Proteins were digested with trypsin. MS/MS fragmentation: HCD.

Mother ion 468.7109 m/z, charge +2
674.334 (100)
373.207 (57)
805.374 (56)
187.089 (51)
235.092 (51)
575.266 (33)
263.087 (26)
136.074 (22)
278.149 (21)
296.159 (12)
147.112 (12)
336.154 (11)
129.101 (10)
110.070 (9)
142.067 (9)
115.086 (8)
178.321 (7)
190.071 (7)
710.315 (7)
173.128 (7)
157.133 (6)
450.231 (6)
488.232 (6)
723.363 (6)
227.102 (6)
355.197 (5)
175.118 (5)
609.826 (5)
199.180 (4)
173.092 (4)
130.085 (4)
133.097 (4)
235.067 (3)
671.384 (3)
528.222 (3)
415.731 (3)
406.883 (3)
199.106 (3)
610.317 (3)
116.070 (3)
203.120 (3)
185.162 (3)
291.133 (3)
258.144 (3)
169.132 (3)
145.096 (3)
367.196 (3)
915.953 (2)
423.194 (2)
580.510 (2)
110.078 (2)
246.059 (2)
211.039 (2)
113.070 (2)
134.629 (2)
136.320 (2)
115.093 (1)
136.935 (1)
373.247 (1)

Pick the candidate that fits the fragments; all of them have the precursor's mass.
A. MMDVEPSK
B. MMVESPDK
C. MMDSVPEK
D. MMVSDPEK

Result: D, MMVSDPEK.

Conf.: 99%
Peak labels: 129.101: y1-H2O, 130.085: y1-NH3, 147.112: y1, 199.106: int(PE-CO), 227.102: int(PE), 235.092: a2, 258.144: y2-H2O, 263.087: b2, 355.197: y3-H2O, 373.207: y3, 488.232: y4, 575.266: y5, 674.334: y6, 805.374: y7